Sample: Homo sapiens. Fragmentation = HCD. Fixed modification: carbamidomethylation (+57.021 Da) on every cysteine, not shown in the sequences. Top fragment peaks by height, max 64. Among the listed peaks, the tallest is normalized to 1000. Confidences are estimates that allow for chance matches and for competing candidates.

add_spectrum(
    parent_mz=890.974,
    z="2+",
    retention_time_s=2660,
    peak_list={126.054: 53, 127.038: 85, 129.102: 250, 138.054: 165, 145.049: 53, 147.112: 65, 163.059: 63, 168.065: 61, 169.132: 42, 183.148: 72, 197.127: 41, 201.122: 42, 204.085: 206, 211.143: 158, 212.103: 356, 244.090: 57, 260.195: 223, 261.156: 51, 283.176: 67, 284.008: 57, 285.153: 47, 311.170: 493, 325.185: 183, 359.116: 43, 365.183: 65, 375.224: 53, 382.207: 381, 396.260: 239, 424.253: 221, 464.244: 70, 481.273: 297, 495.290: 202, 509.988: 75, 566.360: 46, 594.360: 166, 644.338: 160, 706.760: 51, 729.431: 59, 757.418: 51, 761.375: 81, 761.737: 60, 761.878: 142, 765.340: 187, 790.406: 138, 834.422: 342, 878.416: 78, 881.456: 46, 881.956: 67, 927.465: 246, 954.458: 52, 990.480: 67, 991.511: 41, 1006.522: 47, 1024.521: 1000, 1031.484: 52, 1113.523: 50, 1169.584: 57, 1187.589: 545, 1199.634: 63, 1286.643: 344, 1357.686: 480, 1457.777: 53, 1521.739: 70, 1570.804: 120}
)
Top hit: IPNVAVYPHNGMIDLK - 99%
Mods: none
Elemental formula: C81H129N21O22S
Monoisotopic mass: 1779.9342 Da
Share of listed intensity explained: 79%
Bonds covered: 12 of 15
Protein match: Sodium/potassium-transporting ATPase subunit beta-3 (ATP1B3, P54709)
Protein's organism: Homo sapiens
Residues the ladder does not order: N10-I13
Ion assignments: y9 1024.521, y10 1187.589, internal PNV 311.170, y12 1357.686, internal PNVA 382.207, internal PN 212.103, y11 1286.643, y15(2+) 834.422, internal PNVAV 481.273, y1-H2O 129.102, y8 927.465, a4 396.260, y2 260.195, b4 424.253, b5 495.290, b3 325.185, b6 594.360, internal PNVAVY 644.338, b2 211.143, b14(2+) 13C 761.878, y7 790.406, y14 1570.804, b14(2+) 761.375, a2 183.148, b14 1521.739, y8(2+) 464.244, prec-H2O(2+) 881.956, y1 147.112, a7 729.431, y10-H2O 1169.584, y3 375.224, b7 757.418, y9-H2O 1006.522, internal NVA 285.153, a6 566.360